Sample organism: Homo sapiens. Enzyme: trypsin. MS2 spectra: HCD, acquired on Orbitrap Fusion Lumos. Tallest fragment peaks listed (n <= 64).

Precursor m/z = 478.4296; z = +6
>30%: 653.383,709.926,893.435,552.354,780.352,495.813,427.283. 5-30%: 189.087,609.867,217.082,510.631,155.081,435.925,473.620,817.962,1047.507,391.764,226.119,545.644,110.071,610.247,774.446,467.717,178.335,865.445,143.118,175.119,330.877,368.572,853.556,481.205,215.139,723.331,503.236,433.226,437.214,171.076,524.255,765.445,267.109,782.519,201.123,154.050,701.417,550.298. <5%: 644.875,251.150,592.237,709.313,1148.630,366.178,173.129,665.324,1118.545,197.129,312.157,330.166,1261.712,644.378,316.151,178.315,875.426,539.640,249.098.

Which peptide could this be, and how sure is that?
AVEHLDDLPGALSELSDLHAHK[+229.1629]LR
Confidence: very strong

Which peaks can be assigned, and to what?
  110.071 imm(H)
  143.118 a2
  155.081 int. PG
  173.129 int. LS-28
  175.119 y1
  189.087 int. SE-28
  201.123 int. LS
  217.082 int. SE
  226.119 int. PGA
  249.098 int. EH-18
  251.150 int. HL
  267.109 int. EH
  312.157 int. LSE-18
  316.151 int. LSD
  330.166 int. LSE
  330.877 y6^3+
  366.178 int. VEH
  368.572 y7^3+
  391.764 y4^2+
  427.283 y5^2+
  435.925 y9^3+
  437.214 b4
  473.620 y10^3+
  481.205 int. HLDD
  495.813 y6^2+
  524.255 b10^2+
  545.644 y12^3+
  550.298 b5
  552.354 y7^2+
  609.867 y8^2+
  644.378 y9-18^2+
  644.875 y9-17^2+
  653.383 y9^2+
  665.324 b6
  701.417 y10-17^2+
  709.926 y10^2+
  765.445 y11-18^2+
  774.446 y11^2+
  780.352 b7
  782.519 y4
  817.962 y12^2+
  853.556 y5
  865.445 a8
  875.426 b8-18
  893.435 b8
  1047.507 b10
  1118.545 b11

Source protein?
Hemoglobin subunit alpha (HBA, P01966, Bos taurus), residues 70 to 93.

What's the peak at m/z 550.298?
m/z 550.298 represents b5, namely the first 5 residues (AVEHL), charge 1+.